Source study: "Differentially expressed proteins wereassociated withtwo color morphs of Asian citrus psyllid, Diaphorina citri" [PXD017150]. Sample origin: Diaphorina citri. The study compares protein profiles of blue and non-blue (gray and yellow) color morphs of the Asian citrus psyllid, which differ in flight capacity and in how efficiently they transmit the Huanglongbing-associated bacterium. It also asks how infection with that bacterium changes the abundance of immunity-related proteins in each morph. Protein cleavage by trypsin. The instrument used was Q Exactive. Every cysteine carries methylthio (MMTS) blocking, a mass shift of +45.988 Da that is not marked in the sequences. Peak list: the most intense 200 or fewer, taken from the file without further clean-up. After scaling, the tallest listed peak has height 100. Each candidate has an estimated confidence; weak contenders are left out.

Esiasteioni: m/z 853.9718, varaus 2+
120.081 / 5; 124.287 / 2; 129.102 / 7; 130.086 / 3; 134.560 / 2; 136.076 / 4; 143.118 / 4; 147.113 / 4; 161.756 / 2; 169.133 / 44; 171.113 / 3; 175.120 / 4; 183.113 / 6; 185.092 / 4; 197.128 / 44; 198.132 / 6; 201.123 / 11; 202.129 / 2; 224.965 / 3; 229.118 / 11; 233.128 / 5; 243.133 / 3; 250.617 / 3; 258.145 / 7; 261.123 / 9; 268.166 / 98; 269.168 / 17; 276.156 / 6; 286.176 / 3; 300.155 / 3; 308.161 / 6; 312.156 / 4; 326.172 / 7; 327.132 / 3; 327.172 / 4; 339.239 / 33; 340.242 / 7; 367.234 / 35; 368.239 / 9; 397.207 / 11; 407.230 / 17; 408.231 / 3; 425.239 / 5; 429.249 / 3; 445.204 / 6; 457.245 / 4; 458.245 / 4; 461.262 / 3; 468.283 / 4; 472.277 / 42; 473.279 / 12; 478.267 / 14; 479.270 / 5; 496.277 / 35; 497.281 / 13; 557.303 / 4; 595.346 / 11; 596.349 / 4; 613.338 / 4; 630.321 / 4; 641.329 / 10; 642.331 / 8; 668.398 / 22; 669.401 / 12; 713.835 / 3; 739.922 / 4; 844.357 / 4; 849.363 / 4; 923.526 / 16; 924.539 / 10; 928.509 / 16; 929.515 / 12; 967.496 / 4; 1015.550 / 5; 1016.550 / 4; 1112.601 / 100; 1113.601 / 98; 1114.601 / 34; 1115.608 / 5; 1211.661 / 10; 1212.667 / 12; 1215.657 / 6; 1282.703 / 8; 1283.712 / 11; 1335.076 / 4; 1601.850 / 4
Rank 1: EVPVAVPSPYPVPVEK (firm, 99%)
PTMs: none; Elemental formula: C81H127N17O23; Error: -0.0 ppm; Share of listed intensity explained: 83%; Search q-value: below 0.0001; Residues whose order the peaks leave open: E1-V2, P9-Y10, P11-V12, P13-V14
What each peak is: 147.113 (y1), 276.156 (y2), 472.277 (y4), 668.398 (y6), 928.509 (y8), 1015.550 (y9), 1112.601 (y10), 1211.661 (y11), 1282.703 (y12), 739.922 (y14^2), 229.118 (b2), 326.172 (b3), 425.239 (b4), 496.277 (b5), 595.346 (b6), 129.102 (y1-H2O), 130.086 (y1-NH3), 258.145 (y2-H2O), 308.161 (b3-H2O), 407.230 (b4-H2O), 478.267 (b5-H2O), 201.123 (a2), 468.283 (a5), 143.118 (VA-CO internal), 169.133 (VP-CO internal), 171.113 (VA internal), 185.092 (PS internal), 197.128 (VP internal), 233.128 (PY-CO internal), 261.123 (PY internal), 268.166 (PVA internal), 367.234 (VPVA internal), 457.245 (PYPV internal), 641.329 (PSPYPV internal), 136.076 (immonium Y), 198.132 (VP internal 13C), 202.129 (a2 13C), 269.168 (PVA internal 13C), 368.239 (VPVA internal 13C), 408.231 (b4-H2O 13C), 473.279 (y4 13C), 479.270 (b5-H2O 13C), 497.281 (b5 13C), 596.349 (b6 13C), 642.331 (PSPYPV internal 13C), 669.401 (y6 13C), 929.515 (y8 13C), 1016.550 (y9 13C), 1113.601 (y10 13C), 1114.601 (y10 13C2), 1115.608 (y10 13C3), 1212.667 (y11 13C), 1283.712 (y12 13C)